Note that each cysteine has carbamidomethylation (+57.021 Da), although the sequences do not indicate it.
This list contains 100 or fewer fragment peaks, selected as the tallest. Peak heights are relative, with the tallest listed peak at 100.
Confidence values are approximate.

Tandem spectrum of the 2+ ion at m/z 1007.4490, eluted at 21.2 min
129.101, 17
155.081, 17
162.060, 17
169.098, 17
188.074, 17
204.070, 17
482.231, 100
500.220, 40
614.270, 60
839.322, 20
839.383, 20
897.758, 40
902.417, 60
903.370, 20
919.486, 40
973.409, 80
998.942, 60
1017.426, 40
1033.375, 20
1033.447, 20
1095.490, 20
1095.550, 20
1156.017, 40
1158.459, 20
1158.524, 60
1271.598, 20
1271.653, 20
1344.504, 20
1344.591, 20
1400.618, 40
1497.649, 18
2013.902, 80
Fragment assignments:
| m/z | ion |
|---|---|
| 482.231 | y4+ |
| 902.417 | y8+ |
| 1158.524 | y11+ +NAA |
| 1271.598 | y12+ +L |
| 1400.618 | y13+ +E |
| 500.220 | b5+ |
| 614.270 | b6+ +N |
| 1497.649 | y14-NH3+ |
| 839.383 | b8-NH3+ |
| 1095.490 | b11-NH3+ |
| 998.942 | precursor-NH3++ |
| 2013.902 | precursor+ |
Likeliest peptide: WAGNANELNAAYAADGYSR
Estimated confidence: 90%
PTMs: none
Elemental formula: C87H124N26O30
Error: -7.1 ppm
Matched intensity: 53%
Bonds covered: 6 of 18
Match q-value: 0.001
Order taken from the database: W1-A5, N9-A11, Y12-D15, G16-R19

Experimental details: Conditions of this sample: organism: Schwanniomyces etchellsii; strain: CECT 11406; material: yeast cells. Peptides were generated by digestion with trypsin. Instrument for these spectra: TripleTOF 6600+.